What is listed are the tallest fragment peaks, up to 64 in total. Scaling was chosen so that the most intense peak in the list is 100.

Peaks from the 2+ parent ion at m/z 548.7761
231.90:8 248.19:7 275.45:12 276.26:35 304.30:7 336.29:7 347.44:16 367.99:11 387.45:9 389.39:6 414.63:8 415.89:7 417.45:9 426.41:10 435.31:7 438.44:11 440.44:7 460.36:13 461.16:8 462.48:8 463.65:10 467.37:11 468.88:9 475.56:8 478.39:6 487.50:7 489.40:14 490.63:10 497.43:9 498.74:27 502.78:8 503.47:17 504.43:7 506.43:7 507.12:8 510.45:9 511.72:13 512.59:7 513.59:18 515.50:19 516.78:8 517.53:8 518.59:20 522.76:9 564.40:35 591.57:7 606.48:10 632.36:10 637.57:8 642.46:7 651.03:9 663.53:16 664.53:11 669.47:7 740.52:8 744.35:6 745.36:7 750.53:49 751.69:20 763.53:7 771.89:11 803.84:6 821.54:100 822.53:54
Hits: {"M[Oxidation]KASVM[Oxidation]LER": "99%"}
PTMs: oxidation on M1 and oxidation on M6
Calculated mass: 1095.5417 Da
Mass error: -3.6 ppm
Neutral mass: 1095.538 Da
Fragment annotation: y7 (821.54), y7 13C (822.53), y6 (750.53), b2 (276.26), y4 (564.40), y6 13C (751.69), y5 (663.53), y3 (417.45), y8++ (475.56), a2 (248.19), y2 (304.30)

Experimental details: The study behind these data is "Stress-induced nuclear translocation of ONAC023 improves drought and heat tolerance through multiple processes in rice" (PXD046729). In terms of species, the sample is from Oryza sativa. Which instrument? LTQ Orbitrap Velos. The fragment scans are low resolution (about ±0.5 m/z).